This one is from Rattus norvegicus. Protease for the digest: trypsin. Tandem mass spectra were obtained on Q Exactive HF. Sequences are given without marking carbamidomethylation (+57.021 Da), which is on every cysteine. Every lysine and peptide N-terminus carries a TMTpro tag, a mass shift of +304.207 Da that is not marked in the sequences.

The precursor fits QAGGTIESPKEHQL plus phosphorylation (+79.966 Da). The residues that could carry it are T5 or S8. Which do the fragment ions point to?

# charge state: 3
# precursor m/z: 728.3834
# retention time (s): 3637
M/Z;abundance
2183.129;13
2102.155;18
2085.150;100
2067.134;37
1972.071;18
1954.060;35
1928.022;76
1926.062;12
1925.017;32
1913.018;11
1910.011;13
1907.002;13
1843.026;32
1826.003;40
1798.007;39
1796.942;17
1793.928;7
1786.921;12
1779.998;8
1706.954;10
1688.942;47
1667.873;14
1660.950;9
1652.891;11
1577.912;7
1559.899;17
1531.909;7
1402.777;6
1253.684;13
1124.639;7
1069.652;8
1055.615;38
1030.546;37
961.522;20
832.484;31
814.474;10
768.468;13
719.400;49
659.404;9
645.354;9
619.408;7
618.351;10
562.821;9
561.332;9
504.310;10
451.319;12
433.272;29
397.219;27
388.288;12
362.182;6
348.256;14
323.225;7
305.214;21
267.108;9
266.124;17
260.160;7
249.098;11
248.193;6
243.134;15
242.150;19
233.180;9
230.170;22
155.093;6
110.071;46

QAGGTIES[+79.9663]PKEHQL, modified at S8. The ions b5 at 719.400, b6 at 832.484 and b7 at 961.522 fit S8 and not T5.

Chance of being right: 0.99
Labelled peaks: 110.071: H immonium; 242.150: y2-H2O; 243.134: y2-NH3; 249.098: internal EH-H2O; 260.160: y2; 266.124: internal HQ; 267.108: internal EH; 305.214: whole tag; 397.219: y3; 433.272: b1; 504.310: b2; 561.332: b3; 562.821: y7-H3PO4 2+; 618.351: b4; 659.404: internal PKE; 719.400: b5; 814.474: b6-H2O; 832.484: b6; 961.522: b7; 1030.546: b8-H3PO4; 1055.615: y6; 1124.639: y7-H3PO4; 1253.684: y8-H3PO4; 1559.899: b10-H3PO4; 1652.891: y13-H3PO4; 1688.942: b11-H3PO4; 1786.921: b11; 1826.003: b12-H3PO4; 1954.060: b13-H3PO4; 2183.129: prec